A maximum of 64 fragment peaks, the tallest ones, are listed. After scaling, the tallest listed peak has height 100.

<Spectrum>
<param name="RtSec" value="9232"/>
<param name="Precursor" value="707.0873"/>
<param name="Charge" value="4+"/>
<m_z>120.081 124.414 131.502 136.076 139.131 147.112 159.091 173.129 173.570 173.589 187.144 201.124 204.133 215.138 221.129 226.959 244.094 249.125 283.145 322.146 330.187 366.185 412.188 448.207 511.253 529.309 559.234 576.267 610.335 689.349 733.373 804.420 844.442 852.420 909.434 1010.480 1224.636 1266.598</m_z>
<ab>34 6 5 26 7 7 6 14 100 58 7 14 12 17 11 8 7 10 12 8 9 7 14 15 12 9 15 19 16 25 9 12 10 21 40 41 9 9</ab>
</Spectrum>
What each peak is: y1+ +K = 147.112; y2+ +G = 204.133; y4+ +ED = 448.207; y5+ +Q = 576.267; y6+ +L = 689.349; y7+ +Y = 852.420; y8+ +G = 909.434; y9+ +T = 1010.480; b2+ +VT = 201.124; b4+ +FY = 511.253; b5+ +V = 610.335; y5-NH3+ = 559.234; b3-H2O+ = 330.187; a2+ = 173.129; internal LT-CO = 187.144; internal LT = 215.138; internal TF-CO = 221.129; internal EN = 244.094; internal TF = 249.125; internal TFY = 412.188; Imm-F = 120.081; Imm-Y = 136.076
Peptide call: VTFYVLENGQC[+45.9877]SLTTITGYLQEDGK (0.90)
Chemical formula: C124H193N29O42S2
Theoretical neutral mass: 2824.3299 Da
Bonds covered: 11 of 24
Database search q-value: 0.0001
Measured neutral mass: 2824.320 Da
Order not shown by the fragments: V1-T2, F3-Y4, L6-I16, E22-D23

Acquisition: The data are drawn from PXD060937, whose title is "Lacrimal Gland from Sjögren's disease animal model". organism=Mus musculus. The sample: material: lacrimal gland; strain: NOR/LtJ (NOD-derived); health: Sjögren's disease model (dry eye); time: 38 weeks of age; extract: urea lysate, S-Trap tryptic digest. Proteins were digested with trypsin. Fragmentation: HCD; instrument: Orbitrap Fusion ETD.